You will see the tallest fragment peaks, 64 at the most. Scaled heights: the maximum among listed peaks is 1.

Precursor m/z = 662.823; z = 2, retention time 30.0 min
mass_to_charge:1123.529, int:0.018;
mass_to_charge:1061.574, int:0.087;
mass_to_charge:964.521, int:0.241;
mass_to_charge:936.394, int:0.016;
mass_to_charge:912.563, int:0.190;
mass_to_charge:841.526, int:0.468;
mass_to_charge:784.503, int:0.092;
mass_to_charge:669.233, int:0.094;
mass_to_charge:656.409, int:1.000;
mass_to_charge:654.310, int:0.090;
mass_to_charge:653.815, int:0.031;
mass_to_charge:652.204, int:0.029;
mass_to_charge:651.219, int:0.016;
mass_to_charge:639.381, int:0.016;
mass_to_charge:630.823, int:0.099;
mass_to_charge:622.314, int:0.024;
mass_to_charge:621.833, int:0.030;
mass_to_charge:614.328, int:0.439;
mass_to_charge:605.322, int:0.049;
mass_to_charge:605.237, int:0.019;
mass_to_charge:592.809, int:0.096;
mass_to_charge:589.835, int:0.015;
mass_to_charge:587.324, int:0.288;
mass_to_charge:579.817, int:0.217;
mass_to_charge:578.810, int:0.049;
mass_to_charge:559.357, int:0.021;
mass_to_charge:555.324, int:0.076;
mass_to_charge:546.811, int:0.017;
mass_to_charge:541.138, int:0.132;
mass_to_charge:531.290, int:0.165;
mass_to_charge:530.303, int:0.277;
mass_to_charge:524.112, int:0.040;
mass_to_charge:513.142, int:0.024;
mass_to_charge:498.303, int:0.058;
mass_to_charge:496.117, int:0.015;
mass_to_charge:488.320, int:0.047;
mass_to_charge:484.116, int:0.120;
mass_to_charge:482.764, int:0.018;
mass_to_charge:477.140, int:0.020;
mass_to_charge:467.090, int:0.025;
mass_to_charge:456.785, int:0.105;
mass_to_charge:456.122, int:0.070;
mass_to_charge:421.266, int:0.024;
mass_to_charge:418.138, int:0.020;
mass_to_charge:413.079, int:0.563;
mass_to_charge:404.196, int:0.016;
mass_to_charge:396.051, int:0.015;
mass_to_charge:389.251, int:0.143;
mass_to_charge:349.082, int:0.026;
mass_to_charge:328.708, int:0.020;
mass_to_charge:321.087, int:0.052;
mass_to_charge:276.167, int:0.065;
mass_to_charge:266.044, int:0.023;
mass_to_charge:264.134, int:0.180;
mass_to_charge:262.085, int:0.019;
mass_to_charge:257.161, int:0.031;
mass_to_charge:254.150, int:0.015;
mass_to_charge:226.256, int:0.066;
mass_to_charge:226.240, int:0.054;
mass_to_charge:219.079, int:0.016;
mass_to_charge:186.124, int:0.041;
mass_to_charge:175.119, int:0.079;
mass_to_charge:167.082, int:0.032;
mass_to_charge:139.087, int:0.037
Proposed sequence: C(+47.98)NM(+15.99)AGKPAVLTR
Match probability: 90%
Lower-ranked matches: none found
Mods: trioxidation on C1 and oxidation on M3
Elemental formula: C52H93N17O19S2
Theoretical neutral mass: 1323.6275 Da
Share of listed intensity explained: 71%
Bonds covered: 11 of 11
Peak annotations: y1 at 175.119, internal GK at 186.124, internal M(+15.99)A at 219.079, internal AGK at 257.161, internal NM(+15.99) at 262.085, b2 at 266.044, y2 at 276.167, y6++ at 328.708, b3-CH4SO at 349.082, y3 at 389.251, b3-NH3 at 396.051, internal M(+15.99)AGK at 404.196, b3 at 413.079, y8++ at 421.266, a4 at 456.122, y9++ at 456.785, b4-NH3 at 467.090, b5-CH4SO at 477.140, b4 at 484.116, y4 at 488.320, y10-CH4SO++ at 498.303, a5 at 513.142, b5-NH3 at 524.112, y10++ at 530.303, b5 at 541.138, y11-CH4SO++ at 555.324, y5 at 559.357, y11-NH3++ at 578.810, y11++ at 587.324, b6-CH4SO at 605.237, precursor-CH4SO++ at 630.823, y6-NH3 at 639.381, b6-H2O at 651.219, b6-NH3 at 652.204, precursor-H2O++ at 653.815, precursor-NH3++ at 654.310, y6 at 656.409, b6 at 669.233, y7 at 784.503, y8 at 841.526, y9 at 912.563, b9 at 936.394

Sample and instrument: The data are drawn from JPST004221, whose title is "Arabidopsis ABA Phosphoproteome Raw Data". The analysed material came from Arabidopsis thaliana. Conditions of this sample: strain: Col-0; genotype: wild type; material: root; treatment: abscisic acid (ABA); dose: 50 µM; time: 0 min; extract: phosphopeptide enrichment (HAMMOC). Proteins were subjected to digestion with trypsin. Fragment spectra were generated by HCD and measured on Q Exactive.